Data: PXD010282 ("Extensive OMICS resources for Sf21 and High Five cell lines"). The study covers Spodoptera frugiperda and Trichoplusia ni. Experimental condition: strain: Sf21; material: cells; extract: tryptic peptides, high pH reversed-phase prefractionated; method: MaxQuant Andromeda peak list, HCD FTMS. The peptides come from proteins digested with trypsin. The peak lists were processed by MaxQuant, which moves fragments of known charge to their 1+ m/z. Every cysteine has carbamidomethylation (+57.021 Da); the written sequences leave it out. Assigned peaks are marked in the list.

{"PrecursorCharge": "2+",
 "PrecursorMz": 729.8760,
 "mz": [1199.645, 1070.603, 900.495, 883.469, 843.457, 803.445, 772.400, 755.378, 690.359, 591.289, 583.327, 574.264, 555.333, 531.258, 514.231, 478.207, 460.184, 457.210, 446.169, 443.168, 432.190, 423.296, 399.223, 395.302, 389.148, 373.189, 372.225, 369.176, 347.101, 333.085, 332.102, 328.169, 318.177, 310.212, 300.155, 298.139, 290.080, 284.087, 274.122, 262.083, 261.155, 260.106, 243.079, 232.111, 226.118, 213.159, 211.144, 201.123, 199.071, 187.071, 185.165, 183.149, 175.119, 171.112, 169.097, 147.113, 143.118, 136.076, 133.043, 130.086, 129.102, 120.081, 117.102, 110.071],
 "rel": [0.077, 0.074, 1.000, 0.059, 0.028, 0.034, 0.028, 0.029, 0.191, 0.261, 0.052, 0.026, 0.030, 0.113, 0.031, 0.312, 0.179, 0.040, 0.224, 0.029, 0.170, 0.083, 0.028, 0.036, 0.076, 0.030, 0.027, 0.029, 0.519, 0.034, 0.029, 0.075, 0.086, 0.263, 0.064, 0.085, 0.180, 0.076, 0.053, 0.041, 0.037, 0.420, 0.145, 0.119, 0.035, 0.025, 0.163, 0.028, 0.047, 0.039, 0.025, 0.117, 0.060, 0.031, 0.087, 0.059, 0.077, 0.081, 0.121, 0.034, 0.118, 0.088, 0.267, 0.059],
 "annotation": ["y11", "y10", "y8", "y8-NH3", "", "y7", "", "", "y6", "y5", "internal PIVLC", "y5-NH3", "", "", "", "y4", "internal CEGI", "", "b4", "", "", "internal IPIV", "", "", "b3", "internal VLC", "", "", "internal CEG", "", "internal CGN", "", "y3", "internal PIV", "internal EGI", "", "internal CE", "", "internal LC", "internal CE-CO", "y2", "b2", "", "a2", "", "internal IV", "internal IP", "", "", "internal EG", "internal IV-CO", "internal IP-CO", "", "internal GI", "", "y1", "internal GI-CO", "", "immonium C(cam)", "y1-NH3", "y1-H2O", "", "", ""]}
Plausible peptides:
1) VCEGIPIVLCGNK (confidence 99%)
Chemical formula: C62H107N17O19S2
Theoretical neutral mass: 1457.7371 Da
Mass error: +0.3 ppm
Matched intensity: 75%
Observed mass: 1457.737 Da
Stretches of unproven order: V1-C2